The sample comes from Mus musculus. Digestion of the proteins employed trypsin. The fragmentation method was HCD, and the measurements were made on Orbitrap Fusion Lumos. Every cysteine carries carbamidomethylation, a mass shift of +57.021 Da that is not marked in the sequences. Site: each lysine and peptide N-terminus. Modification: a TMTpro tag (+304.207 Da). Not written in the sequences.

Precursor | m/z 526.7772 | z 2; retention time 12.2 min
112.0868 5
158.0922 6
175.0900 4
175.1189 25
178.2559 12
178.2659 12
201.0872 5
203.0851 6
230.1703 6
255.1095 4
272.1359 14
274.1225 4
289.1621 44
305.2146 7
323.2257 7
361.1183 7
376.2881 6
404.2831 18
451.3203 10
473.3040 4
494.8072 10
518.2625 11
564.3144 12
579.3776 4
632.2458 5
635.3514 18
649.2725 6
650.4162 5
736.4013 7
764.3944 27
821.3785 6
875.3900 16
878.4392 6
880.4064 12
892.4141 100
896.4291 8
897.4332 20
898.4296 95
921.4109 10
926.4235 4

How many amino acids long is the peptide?
It contains 7 residues.

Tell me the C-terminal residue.
R (arginine).

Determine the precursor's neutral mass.
1051.540 Da [(m/z − 1.00728) × 2].

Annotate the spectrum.
175.12  y1 +R
289.16  y3 +GG
649.27  y6 +CAE
404.28  b1 +V
564.31  b2 +C
635.35  b3 +A
764.39  b4 +E
878.44  b6 +GG
158.09  y1-NH3
272.14  y3-NH3
632.25  y6-NH3
376.29  a1
736.40  a4
518.26  parent-NH3++
361.12  int(CAE)
112.09  R-NH3 immonium
305.21  intact tag

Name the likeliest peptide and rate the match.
{"VCAEGGR": 0.95}

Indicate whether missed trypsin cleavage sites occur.
None.